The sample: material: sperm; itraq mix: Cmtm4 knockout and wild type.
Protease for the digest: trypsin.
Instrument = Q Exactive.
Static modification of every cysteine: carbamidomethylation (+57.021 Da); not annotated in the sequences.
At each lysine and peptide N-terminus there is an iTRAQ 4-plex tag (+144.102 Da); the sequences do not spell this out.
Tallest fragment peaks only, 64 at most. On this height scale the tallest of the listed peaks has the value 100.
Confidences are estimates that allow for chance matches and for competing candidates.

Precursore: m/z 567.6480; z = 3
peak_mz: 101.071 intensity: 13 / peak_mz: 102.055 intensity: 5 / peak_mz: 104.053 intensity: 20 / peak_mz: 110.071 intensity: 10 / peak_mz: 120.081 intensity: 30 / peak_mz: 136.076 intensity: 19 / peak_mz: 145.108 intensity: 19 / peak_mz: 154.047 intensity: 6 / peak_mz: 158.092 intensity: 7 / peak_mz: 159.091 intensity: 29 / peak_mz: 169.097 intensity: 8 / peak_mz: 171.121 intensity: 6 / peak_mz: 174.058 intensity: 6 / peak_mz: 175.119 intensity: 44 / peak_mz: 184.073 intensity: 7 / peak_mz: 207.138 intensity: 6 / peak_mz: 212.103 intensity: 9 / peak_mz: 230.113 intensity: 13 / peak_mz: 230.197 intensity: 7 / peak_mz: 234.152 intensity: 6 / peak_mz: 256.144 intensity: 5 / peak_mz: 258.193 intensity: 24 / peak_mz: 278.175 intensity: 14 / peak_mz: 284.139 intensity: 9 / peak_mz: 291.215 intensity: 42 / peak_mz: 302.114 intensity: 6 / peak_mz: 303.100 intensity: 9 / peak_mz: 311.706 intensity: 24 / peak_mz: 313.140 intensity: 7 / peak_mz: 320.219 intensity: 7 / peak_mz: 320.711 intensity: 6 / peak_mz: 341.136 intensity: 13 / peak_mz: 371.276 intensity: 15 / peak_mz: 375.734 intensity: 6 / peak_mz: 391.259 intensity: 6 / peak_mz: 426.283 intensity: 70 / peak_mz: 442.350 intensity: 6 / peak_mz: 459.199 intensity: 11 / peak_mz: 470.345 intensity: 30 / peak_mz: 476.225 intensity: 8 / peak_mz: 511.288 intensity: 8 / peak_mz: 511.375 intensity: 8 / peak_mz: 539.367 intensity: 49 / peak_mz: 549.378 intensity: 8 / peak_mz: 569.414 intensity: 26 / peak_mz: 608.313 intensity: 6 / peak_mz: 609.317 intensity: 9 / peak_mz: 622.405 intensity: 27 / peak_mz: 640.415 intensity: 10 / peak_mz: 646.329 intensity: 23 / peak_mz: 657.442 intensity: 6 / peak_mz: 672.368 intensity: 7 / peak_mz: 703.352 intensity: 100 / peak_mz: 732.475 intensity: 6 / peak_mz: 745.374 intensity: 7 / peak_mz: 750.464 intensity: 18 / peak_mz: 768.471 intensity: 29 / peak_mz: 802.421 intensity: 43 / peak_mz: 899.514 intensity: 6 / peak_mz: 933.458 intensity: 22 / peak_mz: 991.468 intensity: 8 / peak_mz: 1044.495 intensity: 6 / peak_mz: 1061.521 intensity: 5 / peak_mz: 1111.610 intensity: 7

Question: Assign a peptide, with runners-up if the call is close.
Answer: LPAITQMVGGLWDR 99%

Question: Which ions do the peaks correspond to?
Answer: 175.119 y1, 476.225 y3, 646.329 y5, 703.352 y6, 802.421 y7, 933.458 y8, 1061.521 y9, 258.193 b1, 426.283 b3, 539.367 b4, 640.415 b5, 768.471 b6, 899.514 b7, 158.092 y1-NH3, 459.199 y3-NH3, 1044.495 y9-NH3, 622.405 b5-H2O, 750.464 b6-H2O, 230.197 a1, 511.375 a4, 169.097 internal PA, 212.103 internal TQ-H2O, 230.113 internal TQ, 302.114 internal WD, 511.288 internal PAITQ, 101.071 Q immonium, 104.053 M immonium, 159.091 W immonium, 145.108 whole tag